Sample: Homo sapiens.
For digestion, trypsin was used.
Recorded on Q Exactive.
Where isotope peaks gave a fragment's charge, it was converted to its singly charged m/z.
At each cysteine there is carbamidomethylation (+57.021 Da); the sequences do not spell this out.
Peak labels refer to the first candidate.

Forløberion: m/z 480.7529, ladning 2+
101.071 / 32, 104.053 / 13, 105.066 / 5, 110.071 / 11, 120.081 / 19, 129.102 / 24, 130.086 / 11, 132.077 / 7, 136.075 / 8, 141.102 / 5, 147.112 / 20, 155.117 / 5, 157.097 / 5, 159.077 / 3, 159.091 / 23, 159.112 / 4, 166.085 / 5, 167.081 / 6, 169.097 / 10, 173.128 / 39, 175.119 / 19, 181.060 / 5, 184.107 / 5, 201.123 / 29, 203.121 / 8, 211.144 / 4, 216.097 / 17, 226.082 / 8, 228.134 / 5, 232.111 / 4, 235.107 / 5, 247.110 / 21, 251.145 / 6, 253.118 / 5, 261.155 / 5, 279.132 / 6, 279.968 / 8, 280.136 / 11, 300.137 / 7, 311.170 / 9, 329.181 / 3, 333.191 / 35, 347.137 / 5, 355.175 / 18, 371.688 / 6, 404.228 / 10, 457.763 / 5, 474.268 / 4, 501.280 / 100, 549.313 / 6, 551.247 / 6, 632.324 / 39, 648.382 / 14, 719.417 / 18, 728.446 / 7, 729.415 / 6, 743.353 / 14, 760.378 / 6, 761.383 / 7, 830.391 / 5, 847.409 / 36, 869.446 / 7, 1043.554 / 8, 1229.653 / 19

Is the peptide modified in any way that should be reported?
Modifications to report: none.

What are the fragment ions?
| m/z | ion |
|---|---|
| 101.07 | Imm-Q |
| 104.05 | Imm-M |
| 129.10 | y1-H2O |
| 130.09 | y1-NH3 |
| 141.10 | internal PA-CO |
| 147.11 | y1 |
| 159.09 | Imm-W |
| 169.10 | internal PA |
| 173.13 | a2 |
| 201.12 | b2 |
| 216.10 | internal SQ |
| 251.15 | y4^2+ |
| 300.14 | internal MPA |
| 311.17 | b3-H2O |
| 329.18 | b3 |
| 333.19 | y2 |
| 347.14 | internal SQM |
| 355.18 | internal PAW |
| 404.23 | y3 |
| 501.28 | y4 |
| 632.32 | y5 |
| 743.35 | y6-NH3 |
| 760.38 | y6 |
| 830.39 | y7-NH3 |
| 847.41 | y7 |

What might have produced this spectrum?
- LSQMPAWK, confident, 99%

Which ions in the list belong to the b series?
b2 and b3.

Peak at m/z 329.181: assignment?
The peak at m/z 329.181 is the ion b3, which here means the first 3 residues (LSQ), charge 1+.